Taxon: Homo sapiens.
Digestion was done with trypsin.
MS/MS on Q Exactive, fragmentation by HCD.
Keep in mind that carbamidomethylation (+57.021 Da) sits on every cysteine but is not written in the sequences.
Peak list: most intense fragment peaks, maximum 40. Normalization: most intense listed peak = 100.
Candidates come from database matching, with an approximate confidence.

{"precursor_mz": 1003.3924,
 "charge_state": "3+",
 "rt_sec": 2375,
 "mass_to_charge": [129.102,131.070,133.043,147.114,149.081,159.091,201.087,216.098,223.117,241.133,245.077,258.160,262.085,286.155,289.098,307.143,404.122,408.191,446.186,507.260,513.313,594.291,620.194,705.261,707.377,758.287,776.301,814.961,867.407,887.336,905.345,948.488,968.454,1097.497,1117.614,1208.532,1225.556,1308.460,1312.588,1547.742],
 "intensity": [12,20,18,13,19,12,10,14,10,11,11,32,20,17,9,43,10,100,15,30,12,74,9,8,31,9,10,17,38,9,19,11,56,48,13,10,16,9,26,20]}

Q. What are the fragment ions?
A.
  147.114 y1 +K
  307.143 y2 +C
  408.191 y3 +T
  507.260 y4 +V
  594.291 y5 +S
  707.377 y6 +L
  867.407 y7 +C
  968.454 y8 +T
  1097.497 y9 +E
  1225.556 y10 +Q
  1312.588 y11 +S
  286.155 b2 +WV
  446.186 b3 +C
  705.261 b6 +DGS
  776.301 b7 +A
  905.345 b8 +E
  1308.460 b11 +CQD
  129.102 y1-H2O
  1208.532 y10-NH3
  758.287 b7-H2O
  887.336 b8-H2O
  258.160 a2
  201.087 int(AE)
  216.098 int(SQ)
  245.077 int(DE)
  262.085 int(TC)
  289.098 int(CQ)
  404.122 int(CQD)
  133.043 C(cam) immonium
  159.091 W immonium

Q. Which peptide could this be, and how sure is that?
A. WVCDGSAECQDGSDESQETCLSVTCK
Match confidence: 99%

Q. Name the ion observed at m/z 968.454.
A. What appears at m/z 968.454 is y8, namely the last 8 residues (TCLSVTCK), charge 1+.

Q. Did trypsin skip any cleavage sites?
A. Missed sites: 0.

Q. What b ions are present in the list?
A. b2, b3, b6, b7, b8 and b11.